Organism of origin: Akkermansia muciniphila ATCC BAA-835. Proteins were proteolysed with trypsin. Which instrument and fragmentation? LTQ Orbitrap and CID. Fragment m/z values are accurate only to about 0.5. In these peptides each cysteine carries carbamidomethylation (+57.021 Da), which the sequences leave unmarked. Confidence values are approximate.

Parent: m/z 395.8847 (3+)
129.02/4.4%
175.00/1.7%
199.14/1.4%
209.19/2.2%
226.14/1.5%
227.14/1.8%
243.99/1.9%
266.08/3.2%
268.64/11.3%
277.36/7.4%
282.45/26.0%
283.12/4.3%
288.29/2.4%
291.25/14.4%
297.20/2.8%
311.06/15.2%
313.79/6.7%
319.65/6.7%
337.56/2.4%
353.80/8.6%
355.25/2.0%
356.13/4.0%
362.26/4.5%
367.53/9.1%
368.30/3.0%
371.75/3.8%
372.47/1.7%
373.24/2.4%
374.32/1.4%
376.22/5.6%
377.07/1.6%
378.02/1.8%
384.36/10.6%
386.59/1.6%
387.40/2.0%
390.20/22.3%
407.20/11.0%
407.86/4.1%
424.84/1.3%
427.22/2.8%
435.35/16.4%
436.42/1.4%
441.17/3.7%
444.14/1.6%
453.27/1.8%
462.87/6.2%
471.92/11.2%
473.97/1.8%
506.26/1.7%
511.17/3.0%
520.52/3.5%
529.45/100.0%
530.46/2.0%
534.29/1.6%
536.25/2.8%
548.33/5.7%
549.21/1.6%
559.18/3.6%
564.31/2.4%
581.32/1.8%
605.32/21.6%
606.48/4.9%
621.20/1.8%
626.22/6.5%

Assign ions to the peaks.
m/z 288.29: y2 +LR
m/z 435.35: y3 +F
m/z 548.33: y4 +L
m/z 605.32: y5 +G
m/z 371.75: y6²⁺ +H
m/z 407.20: y7²⁺ +A
m/z 471.92: y8²⁺ +E
m/z 529.45: y9²⁺ +D
m/z 373.24: b3 +KDE
m/z 291.25: b5²⁺ +AH
m/z 319.65: b6²⁺ +G
m/z 376.22: b7²⁺ +L
m/z 356.13: b3-NH3
m/z 311.06: b6-H2O²⁺ or b6-NH3²⁺
m/z 367.53: b7-H2O²⁺ or b7-NH3²⁺
m/z 390.20: p-H2O³⁺
m/z 436.42: y3 isotope
m/z 549.21: y4 isotope
m/z 606.48: y5 isotope

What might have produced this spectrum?
KDEAHGLFLR (confident, 99%)